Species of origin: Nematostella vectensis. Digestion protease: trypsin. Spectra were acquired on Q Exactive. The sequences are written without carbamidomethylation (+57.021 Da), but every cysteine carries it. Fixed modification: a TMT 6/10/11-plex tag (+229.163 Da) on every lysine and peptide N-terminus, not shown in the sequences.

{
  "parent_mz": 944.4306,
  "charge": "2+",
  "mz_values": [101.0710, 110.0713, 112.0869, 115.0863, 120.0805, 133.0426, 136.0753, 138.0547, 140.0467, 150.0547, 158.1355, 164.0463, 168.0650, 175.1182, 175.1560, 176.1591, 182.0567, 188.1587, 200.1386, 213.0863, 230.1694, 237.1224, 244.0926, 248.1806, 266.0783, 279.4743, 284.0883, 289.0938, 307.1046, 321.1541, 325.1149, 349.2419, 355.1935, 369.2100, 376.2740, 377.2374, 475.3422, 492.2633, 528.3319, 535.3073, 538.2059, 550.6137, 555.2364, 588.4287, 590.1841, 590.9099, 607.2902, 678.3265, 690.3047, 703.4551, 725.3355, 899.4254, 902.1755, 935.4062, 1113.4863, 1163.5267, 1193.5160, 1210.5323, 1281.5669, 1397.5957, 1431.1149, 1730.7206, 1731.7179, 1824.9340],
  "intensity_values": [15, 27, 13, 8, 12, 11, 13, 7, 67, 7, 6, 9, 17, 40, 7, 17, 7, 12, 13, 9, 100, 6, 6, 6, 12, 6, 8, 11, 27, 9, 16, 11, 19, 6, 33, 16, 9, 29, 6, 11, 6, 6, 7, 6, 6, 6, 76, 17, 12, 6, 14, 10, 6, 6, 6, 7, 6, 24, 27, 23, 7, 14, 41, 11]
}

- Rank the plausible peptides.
  FDDAPCVEAVGCYR - 99%

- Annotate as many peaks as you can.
  230.1694 -> tag ion | 607.2902 -> b3 | 175.1182 -> y1 | 492.2633 -> b2 | 1281.5669 -> y11 | 1210.5323 -> y10 | 678.3265 -> b4 | 377.2374 -> b1 | 725.3355 -> y6 | 136.0753 -> immonium Y | 112.0869 -> immonium R-NH3 | 120.0805 -> immonium F | 349.2419 -> a1 | 133.0426 -> immonium C(cam) | 321.1541 -> y2-NH3 | 555.2364 -> y4 | 1163.5267 -> b8 | 1113.4863 -> y9 | 538.2059 -> y4-NH3 | 935.4062 -> b6

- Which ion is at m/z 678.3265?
  What appears at m/z 678.3265 is b4, namely the first 4 residues (FDDA), charge 1+.